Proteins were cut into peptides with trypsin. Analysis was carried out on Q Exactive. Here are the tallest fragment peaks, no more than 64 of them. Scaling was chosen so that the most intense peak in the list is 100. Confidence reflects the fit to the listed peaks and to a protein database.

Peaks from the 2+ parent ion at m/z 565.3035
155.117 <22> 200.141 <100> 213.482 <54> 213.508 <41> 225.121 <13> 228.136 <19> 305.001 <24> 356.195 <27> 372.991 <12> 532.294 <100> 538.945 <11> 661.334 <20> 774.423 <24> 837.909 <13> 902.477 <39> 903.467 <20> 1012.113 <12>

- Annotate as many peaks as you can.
  532.294: y4, 661.334: y5 +E, 774.423: y6 +L, 902.477: y7 +Q, 228.136: b2 +NI, 356.195: b3 +Q, 200.141: a2

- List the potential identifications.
  NIQLEPPYR (99%)

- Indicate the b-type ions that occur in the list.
  b2 and b3.